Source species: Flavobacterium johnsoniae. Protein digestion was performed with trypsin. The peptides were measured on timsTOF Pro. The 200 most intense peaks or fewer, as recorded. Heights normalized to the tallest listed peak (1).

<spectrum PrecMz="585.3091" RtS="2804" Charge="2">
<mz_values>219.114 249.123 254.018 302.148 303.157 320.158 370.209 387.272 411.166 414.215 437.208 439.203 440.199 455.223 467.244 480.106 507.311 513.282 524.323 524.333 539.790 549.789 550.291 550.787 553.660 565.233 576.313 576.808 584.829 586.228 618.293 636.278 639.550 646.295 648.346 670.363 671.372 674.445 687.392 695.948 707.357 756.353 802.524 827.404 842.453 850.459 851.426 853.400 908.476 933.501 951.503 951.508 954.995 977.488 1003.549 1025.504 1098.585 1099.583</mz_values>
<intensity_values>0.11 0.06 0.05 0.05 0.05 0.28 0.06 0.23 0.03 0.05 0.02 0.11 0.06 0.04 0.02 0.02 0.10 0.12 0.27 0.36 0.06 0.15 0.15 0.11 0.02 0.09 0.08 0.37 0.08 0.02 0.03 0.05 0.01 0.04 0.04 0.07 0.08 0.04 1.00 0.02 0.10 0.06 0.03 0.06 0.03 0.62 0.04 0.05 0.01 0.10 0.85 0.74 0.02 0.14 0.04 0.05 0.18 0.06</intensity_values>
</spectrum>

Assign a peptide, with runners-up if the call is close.
AFTYYHLVR
P(correct): 99%

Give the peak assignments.
687.392 y5 | 951.503 y7 | 850.459 y6 | 524.333 y4 | 320.158 b3 | 387.272 y3 | 1098.585 y8 | 549.789 y8++ | 550.291 y8++ M+1 | 977.488 b8-H2O | 513.282 internal YHLV | 219.114 b2 | 507.311 y4-NH3 | 933.501 y7-H2O | 576.313 precursor-H2O++ | 670.363 y5-NH3 | 1099.583 y8 M+1 | 249.123 internal FT | 302.148 b3-H2O | 414.215 internal YHL | 646.295 b5 | 618.293 a5 | 467.244 y7-H2O++

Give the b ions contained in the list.
b2, b3 and b5.

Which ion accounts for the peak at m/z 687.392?
The annotation at m/z 687.392 is y5, which stands for the last 5 residues (YHLVR), charge 1+.